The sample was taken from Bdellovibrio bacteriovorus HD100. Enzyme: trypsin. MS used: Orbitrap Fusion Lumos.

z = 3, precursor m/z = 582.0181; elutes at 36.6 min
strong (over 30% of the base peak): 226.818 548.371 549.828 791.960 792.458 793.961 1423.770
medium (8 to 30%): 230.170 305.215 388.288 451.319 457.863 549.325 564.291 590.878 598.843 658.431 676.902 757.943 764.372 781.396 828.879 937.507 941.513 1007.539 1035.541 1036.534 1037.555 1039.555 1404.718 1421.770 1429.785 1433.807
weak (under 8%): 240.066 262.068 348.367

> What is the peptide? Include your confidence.
(tmtpro)-SGDEAK(tmtpro)PK(tmtpro)
Reliability: near certain, 99%

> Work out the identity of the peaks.
305.215 → tag ion
451.319 → y1
548.371 → y2
564.291 → b3
590.878 → y5 2+
598.843 → b6 2+
676.902 → y7 2+
764.372 → b5

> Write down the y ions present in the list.
y1, y2, y5 and y7.

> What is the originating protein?
Translation initiation factor IF-2 (infB, Q6MMS6), residues 56 to 63.

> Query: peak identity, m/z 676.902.
Ion y7 2+ is the peak at m/z 676.902: the last 7 residues (GDEAKPK), charge 2+.

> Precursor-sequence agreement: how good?
m/z (calc) = 582.0189; error = -1.4 ppm.